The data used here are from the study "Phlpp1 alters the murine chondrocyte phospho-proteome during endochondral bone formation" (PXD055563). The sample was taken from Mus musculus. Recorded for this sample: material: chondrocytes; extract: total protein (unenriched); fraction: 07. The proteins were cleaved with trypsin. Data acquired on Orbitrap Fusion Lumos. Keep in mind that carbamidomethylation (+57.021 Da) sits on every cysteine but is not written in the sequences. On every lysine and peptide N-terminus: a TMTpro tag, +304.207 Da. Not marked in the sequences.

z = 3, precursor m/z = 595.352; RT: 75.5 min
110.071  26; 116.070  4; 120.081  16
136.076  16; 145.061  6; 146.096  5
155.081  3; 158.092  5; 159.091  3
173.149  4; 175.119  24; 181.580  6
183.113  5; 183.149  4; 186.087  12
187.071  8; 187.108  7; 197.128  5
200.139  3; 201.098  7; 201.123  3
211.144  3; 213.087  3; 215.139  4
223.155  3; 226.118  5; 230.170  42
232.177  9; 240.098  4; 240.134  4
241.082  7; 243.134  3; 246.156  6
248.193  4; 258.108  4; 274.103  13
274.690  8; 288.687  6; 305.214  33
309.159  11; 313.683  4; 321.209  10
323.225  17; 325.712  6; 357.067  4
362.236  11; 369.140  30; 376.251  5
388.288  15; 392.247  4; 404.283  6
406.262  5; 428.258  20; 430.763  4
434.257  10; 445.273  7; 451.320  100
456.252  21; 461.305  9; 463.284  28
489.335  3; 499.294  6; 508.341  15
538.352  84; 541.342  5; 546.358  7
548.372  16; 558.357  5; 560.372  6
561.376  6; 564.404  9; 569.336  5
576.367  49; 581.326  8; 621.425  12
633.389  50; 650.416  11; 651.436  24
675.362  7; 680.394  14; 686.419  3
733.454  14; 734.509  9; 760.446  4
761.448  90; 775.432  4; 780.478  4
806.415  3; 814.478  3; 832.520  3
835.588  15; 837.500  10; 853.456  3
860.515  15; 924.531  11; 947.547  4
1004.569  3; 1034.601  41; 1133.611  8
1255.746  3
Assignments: 451.32: y1; 538.35: y2; 651.44: y3; 780.48: y4; 837.50: y5; 924.53: y6; 362.24: b1; 463.28: b2; 576.37: b3; 633.39: b4; 761.45: b5; 860.52: b6; 947.55: b7; 1004.57: b8; 1133.61: b9; 445.27: b2-H2O; 558.36: b3-H2O; 548.37: a3; 733.45: a5; 832.52: a6; 145.06: SG internal; 158.09: GQ-CO internal; 183.11: LS-H2O internal; 186.09: GQ internal; 187.07: GE internal; 187.11: VS internal; 197.13: TL-H2O internal; 201.12: LS internal; 215.14: TL internal; 243.13: EL internal; 274.10: SGE internal; 305.21: whole tag
Rank 1: GTLGQVSGELSK, high
Monoisotopic mass: 1783.0337 Da | Intensity explained: 51% | Bond coverage: 11 of 11 | Source protein: Histone-lysine N-methyltransferase SETDB1 (Setdb1, O88974) | Location: 183-194 | Order not fixed by the main ion series: none